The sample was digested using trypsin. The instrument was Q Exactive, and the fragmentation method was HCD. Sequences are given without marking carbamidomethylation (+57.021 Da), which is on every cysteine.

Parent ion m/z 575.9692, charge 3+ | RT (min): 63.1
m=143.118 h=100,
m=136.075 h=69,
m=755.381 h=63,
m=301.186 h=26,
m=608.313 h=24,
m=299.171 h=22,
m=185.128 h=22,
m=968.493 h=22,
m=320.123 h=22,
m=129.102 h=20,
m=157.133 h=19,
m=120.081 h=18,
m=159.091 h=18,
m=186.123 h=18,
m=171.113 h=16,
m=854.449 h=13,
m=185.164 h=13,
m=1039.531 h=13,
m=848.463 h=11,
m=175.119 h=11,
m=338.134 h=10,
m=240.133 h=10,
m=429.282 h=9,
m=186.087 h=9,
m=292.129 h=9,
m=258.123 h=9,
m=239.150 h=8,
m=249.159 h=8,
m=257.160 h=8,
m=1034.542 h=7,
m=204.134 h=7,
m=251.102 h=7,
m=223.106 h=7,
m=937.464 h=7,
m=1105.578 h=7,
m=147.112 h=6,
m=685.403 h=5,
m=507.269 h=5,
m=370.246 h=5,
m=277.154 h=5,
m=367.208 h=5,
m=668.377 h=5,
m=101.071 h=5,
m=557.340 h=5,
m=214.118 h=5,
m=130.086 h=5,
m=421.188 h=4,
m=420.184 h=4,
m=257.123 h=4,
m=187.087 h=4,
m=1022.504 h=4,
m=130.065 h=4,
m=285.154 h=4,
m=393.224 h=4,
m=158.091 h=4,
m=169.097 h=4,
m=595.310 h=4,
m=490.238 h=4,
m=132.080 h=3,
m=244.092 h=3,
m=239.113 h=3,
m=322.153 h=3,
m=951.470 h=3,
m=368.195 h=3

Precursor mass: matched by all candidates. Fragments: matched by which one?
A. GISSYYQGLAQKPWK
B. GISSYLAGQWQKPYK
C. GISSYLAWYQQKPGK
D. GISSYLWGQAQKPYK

C.

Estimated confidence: near certain
Identified fragments:
a2	143.118
imm. Y	136.075
y3	301.186
internal-SSY-18	320.123
y1-18	129.102
imm. W	159.091
y2-18	186.123
b2	171.113
y7	848.463
internal-SSY	338.134
b3-18	240.133
y4	429.282
y8	1034.542
y2	204.134
y9	1105.578
y1	147.112
y6	685.403
y6-17	668.377
imm. Q	101.071
y5	557.340
y1-17	130.086
internal-AWY	421.188
internal-YQQ	420.184